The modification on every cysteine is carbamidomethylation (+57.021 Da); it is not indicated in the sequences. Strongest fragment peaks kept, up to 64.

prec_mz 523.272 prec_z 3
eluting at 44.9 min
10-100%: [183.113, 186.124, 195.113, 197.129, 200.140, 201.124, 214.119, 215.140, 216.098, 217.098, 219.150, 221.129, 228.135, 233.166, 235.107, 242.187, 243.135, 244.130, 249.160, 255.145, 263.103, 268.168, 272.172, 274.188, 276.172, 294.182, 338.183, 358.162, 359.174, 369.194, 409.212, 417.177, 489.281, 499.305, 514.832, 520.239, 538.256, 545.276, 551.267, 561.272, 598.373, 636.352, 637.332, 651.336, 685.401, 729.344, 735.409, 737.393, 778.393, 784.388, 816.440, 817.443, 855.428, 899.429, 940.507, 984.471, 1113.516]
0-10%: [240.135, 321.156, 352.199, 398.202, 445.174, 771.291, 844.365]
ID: NVLKEEGFIEDFK
Match probability: 99%
Runners-up: none close
Modified residues: none
Chemical formula: C72H110N16O23
Calculated monoisotopic mass: 1566.7930 Da
Matched intensity: 30%
Measured neutral mass: 1566.794 Da
Peptide ends: one end was not made by the enzyme
Stretches of unproven order: N1-V2, L3-K4, G7-F8, F12-K13
Peaks accounted for:
186.124 a2
214.119 b2
219.150 b4-H2O++
276.172 y2-H2O
294.182 y2
358.162 int. IED
409.212 y3
520.239 y4-H2O
538.256 y4
651.336 y5
855.428 y7
984.471 y8
1113.516 y9

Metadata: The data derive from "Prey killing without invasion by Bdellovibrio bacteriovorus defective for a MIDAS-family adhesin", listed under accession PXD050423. Experimental condition: organism: Escherichia coli prey with Bdellovibrio bacteriovorus predator; strain: B. bacteriovorus HD100 Δbd0875 on E. coli S17-1; material: empty bdelloplasts enriched by Percoll gradient; genotype: predator deletion of bd0875 (MIDAS adhesin). Proteolytic enzyme: trypsin. The peptide ions were fragmented by HCD; the mass spectrometer was Q Exactive.